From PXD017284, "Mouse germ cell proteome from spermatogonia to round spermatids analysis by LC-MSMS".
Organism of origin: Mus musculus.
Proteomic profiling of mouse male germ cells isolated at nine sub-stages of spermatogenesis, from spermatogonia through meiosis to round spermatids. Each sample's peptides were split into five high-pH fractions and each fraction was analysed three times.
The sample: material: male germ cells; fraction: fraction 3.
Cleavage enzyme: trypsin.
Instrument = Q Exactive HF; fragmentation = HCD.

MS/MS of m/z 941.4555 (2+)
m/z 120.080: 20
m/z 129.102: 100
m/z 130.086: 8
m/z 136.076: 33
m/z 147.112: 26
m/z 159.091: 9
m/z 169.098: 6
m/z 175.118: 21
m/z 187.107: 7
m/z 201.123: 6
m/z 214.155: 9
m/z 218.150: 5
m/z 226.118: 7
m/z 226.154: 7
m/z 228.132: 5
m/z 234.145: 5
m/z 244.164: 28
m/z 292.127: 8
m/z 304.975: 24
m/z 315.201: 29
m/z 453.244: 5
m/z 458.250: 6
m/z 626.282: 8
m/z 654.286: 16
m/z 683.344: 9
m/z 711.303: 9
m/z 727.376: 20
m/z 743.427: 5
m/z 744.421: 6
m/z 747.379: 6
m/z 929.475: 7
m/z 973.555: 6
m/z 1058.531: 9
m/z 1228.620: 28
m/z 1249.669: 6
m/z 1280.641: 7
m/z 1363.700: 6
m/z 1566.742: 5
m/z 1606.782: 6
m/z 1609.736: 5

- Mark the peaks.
  Y immonium (136.08), W immonium (159.09), y1 (175.12), y3 (458.25), b5 (654.29), y12(2+) (683.34), b6 (711.30), y6 (727.38), y8 (929.48), y9 (1058.53), y11 (1228.62)

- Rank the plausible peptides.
  [Gln->pyro-Glu]-QYLEHGLETTPTAPWR
Assignment confidence: 99%
Competing matches: nothing close

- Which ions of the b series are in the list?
  b5 and b6.

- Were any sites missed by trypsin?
  None were missed.

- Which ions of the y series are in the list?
  y1, y3, y6, y8, y9, y11 and y12.

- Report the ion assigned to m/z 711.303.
  m/z 711.303 is due to b6, that is, the first 6 residues (QYLEHG), charge 1+.